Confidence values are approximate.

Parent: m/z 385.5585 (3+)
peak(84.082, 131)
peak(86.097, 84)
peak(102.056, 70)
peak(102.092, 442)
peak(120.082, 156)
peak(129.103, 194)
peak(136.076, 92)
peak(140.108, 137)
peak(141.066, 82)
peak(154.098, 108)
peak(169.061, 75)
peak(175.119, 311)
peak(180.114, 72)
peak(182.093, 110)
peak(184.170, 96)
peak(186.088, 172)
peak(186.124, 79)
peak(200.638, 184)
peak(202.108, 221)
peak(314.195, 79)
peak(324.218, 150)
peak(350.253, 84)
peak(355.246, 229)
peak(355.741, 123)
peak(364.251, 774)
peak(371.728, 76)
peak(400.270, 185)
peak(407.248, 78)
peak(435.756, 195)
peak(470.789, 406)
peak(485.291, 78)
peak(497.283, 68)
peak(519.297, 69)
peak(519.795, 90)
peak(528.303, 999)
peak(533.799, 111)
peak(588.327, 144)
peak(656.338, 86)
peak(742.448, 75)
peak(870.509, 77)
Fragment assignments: {"imm K-NH3": 84.082, "imm E": 102.056, "y1+": 175.119, "y3++": 200.638, "y8+++": 314.195, "internal-RVV": 355.246, "y3+": 400.270, "y8++": 470.789, "y9-H2O++": 519.297, "y9-NH3++": 519.795, "y9++": 528.303}
Top candidate: VDGRVVEPKR, probability 90%
Modifications: none
Chemical formula: C49H87N17O15
Calculated monoisotopic mass: 1153.6568 Da
Precursor mass error: -2.7 ppm
Share of listed intensity explained: 39%

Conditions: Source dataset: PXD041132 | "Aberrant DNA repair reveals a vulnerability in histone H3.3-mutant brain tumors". The specimen is from Homo sapiens. The peptides result from digestion with trypsin. Instrument: Q Exactive HF; fragmentation: HCD.